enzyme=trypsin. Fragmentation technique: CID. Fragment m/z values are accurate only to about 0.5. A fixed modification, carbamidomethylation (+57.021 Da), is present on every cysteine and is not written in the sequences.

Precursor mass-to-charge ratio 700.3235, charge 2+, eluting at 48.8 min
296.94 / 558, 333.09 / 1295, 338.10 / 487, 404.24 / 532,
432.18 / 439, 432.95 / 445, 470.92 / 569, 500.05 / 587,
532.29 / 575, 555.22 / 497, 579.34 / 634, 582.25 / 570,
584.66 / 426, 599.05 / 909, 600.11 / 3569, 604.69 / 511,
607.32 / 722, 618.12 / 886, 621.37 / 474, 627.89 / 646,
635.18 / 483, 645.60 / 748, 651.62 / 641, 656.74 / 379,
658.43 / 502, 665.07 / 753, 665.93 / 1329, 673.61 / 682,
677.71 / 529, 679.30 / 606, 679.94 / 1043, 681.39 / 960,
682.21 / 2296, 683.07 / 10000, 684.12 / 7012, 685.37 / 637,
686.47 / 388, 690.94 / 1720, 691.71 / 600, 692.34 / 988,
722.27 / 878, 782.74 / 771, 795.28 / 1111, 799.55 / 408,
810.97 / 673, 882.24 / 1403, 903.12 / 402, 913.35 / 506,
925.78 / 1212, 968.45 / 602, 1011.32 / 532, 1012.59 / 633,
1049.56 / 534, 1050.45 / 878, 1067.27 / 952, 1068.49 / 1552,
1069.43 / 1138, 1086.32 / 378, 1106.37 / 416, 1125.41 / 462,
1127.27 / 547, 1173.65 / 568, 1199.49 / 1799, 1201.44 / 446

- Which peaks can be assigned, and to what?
  333.09 [y3], 432.18 [y4], 500.05 [b5-18], 579.34 [y5], 600.11 [y11^2], 656.74 [y12^2], 692.34 [b7], 795.28 [y7], 882.24 [y8], 968.45 [b9], 1011.32 [y9], 1067.27 [b10], 1068.49 [y10], 1069.43 [y10 13C], 1106.37 [b11-18], 1199.49 [y11]

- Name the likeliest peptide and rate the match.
  SLMGESSEFVGEK
Estimated confidence: 99%
Other possibilities: none found